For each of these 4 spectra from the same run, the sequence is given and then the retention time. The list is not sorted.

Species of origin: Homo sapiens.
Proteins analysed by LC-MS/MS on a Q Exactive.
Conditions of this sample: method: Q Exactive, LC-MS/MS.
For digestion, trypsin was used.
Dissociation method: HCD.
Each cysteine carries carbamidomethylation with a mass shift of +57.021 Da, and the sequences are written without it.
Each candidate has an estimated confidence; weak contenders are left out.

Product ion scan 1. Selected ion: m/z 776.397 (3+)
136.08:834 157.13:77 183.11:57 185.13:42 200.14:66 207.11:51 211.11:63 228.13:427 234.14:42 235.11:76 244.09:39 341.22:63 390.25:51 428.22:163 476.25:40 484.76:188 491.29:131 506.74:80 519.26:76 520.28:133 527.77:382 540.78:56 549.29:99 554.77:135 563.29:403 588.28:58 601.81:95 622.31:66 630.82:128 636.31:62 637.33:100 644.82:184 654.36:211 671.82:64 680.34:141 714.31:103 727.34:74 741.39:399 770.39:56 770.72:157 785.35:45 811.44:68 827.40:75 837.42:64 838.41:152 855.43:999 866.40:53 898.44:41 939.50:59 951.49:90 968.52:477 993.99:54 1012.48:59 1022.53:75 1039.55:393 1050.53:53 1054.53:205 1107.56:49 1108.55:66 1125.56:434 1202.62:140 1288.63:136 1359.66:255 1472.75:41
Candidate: LNIARNEQDAYAINSYTRSK (confident, 99%)
Ion assignments: 136.08: imm Y, 157.13: internal IA-CO, 185.13: internal IA, 200.14: a_2, 207.11: internal AY-CO, 211.11: b_2-NH3, 228.13: b_2, 234.14: y_2, 235.11: internal AY, 244.09: internal NE, 341.22: b_3, 390.25: y_3, 428.22: y_7++, 476.25: y_8-NH3++, 484.76: y_8++, 491.29: y_4, 519.26: b_9-NH3++, 520.28: y_9++, 527.77: b_9++, 554.77: b_10-NH3++, 563.29: b_10++, 601.81: y_10++, 636.31: b_11-NH3++, 637.33: y_11++, 644.82: b_11++, 654.36: y_5, 671.82: b_12-NH3++, 680.34: b_12++, 741.39: y_6, 770.39: p-H2O+++, 770.72: p-NH3+++, 811.44: b_7, 837.42: b_15++, 838.41: y_7-NH3, 855.43: y_7, 939.50: b_8, 951.49: y_8-NH3, 968.52: y_8, 993.99: y_17++, 1022.53: y_9-NH3, 1039.55: y_9, 1050.53: y_18++, 1054.53: b_9, 1107.56: y_19++, 1125.56: b_10, 1202.62: y_10, 1288.63: b_11, 1359.66: b_12, 1472.75: b_13
Elution time: 93.8 minutes

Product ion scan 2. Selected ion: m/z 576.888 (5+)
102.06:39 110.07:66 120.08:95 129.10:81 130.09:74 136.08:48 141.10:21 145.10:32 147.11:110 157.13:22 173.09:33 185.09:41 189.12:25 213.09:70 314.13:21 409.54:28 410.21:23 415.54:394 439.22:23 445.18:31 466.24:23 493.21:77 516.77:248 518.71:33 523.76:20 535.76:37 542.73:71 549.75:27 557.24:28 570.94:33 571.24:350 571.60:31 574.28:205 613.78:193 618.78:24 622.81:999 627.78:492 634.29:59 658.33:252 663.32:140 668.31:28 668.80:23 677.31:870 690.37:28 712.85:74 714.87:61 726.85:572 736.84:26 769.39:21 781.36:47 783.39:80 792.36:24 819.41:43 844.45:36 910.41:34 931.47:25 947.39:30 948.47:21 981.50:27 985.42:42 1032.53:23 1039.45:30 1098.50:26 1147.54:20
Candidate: SGYHQSASEHGLVVIAPDTSPRGCNIK (confident, 99%)
Ion assignments: 102.06: imm E, 110.07: imm H, 129.10: y_1-H2O, 130.09: y_1-NH3, 136.08: imm Y, 147.11: y_1, 185.09: internal SP, 213.09: internal PD, 314.13: internal PDT, 415.54: y_11+++, 439.22: y_12+++, 445.18: b_4, 466.24: y_8++, 516.77: y_9++, 542.73: b_10++, 571.24: b_11++, 574.28: y_10++, 618.78: b_12-H2O++, 622.81: y_11++, 627.78: b_12++, 658.33: y_12++, 668.31: b_13-H2O++, 668.80: b_13-NH3++, 677.31: b_13++, 714.87: y_13++, 726.85: b_14++, 783.39: b_15++, 844.45: y_7, 931.47: y_8, 947.39: b_9, 1032.53: y_9
Looks chimeric with: RGFEGSFEELCRNK/3 at m/z 576.94, with 634.29: b_6, 690.37: y_5, 781.36: b_7, 819.41: y_6, 910.41: b_8, 1039.45: b_9
Elution time: 87.5 minutes

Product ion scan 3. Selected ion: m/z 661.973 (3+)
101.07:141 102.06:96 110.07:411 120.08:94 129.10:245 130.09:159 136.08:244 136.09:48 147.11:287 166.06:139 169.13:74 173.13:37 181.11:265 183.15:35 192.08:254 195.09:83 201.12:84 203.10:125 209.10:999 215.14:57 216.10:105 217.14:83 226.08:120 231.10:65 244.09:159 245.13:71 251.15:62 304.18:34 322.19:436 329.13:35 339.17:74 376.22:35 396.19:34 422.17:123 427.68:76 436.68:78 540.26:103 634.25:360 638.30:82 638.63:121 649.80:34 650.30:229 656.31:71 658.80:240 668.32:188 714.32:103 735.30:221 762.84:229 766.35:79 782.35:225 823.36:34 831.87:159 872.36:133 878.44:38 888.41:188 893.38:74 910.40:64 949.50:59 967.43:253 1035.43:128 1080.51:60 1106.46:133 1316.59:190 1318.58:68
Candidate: AHLMSQPLAYHTPDCN(+0.98)K (confident, 99%)
Ion assignments: 101.07: imm Q, 110.07: imm H, 129.10: y_1-H2O, 130.09: y_1-NH3, 136.08: imm Y, 147.11: y_1, 181.11: a_2, 209.10: b_2, 216.10: internal SQ, 217.14: internal LM-CO, 245.13: internal LM, 251.15: internal HL, 304.18: b_3-H2O, 322.19: b_3, 422.17: y_3, 427.68: y_7-H2O++, 436.68: y_7++, 540.26: b_5, 634.25: y_5, 638.30: y_16+++, 638.63: y_16+++ 13C, 649.80: y_11-H2O++, 650.30: b_6-H2O, 656.31: p-NH3+++, 658.80: y_11++, 668.32: b_6, 714.32: y_12-NH3++, 735.30: y_6, 766.35: y_13++, 823.36: y_14-NH3++, 831.87: y_14++, 872.36: y_7, 878.44: b_8, 888.41: y_15++, 910.40: b_16-H2O++, 949.50: b_9, 1035.43: y_8, 1106.46: y_9, 1316.59: y_11
Elution time: 79.5 minutes

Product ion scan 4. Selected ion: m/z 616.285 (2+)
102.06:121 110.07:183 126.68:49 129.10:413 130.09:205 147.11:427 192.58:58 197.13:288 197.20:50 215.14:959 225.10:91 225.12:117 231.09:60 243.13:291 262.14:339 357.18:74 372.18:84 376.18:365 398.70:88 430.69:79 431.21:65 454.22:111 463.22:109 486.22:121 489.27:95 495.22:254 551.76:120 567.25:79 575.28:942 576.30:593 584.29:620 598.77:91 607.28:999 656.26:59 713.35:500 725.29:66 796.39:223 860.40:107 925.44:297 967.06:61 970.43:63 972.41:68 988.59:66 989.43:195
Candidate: EIEM(+15.99)HSINDK (confident, 99%)
Ion assignments: 102.06: a_1, 110.07: imm H, 129.10: y_1-H2O, 130.09: y_1-NH3, 147.11: y_1, 215.14: a_2, 225.10: internal HS, 225.12: b_2-H2O, 243.13: b_2, 262.14: y_2, 357.18: y_6++, 372.18: b_3, 376.18: y_3, 398.70: y_7-CH4SO++, 430.69: y_7++, 463.22: y_8-CH4SO++, 486.22: y_8-H2O++, 489.27: y_4, 495.22: y_8++, 551.76: y_9++, 576.30: y_5, 584.29: p-CH4SO++, 607.28: p-H2O++, 713.35: y_6, 725.29: b_6-H2O, 796.39: y_7-CH4SO, 860.40: y_7, 925.44: y_8-CH4SO, 970.43: b_8, 972.41: y_8-NH3, 989.43: y_8
Elution time: 31.2 minutes